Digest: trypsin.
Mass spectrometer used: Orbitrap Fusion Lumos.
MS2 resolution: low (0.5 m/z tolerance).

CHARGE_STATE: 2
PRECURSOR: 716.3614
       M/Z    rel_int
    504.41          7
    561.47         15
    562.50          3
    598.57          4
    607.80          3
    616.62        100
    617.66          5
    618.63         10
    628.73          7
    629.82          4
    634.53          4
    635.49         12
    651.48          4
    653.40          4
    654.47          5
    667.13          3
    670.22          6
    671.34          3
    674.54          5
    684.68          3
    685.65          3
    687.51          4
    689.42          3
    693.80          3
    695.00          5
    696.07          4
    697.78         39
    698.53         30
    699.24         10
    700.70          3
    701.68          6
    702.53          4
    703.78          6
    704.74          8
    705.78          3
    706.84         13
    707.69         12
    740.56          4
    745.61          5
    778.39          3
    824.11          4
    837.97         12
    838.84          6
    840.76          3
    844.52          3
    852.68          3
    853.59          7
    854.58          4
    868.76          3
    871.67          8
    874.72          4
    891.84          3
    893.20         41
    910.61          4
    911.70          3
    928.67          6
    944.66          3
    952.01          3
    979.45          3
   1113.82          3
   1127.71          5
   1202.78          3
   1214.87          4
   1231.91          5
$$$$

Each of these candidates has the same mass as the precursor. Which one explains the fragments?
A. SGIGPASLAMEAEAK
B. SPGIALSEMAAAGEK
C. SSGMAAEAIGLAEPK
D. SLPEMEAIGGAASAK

D, peptide SLPEMEAIGGAASAK.

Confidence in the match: secure
What each peak is: 504.41 [y6+], 561.47 [y7+], 562.50 [y7+ M+1], 616.62 [y13++], 674.54 [y8+], 687.51 [b6+], 740.56 [b7-H2O+], 745.61 [y9+], 853.59 [b8-H2O+], 854.58 [b8-H2O+ M+1], 871.67 [b8+], 874.72 [y10+], 910.61 [b9-H2O+], 911.70 [b9-H2O+ M+1], 928.67 [b9+], 1127.71 [b12+]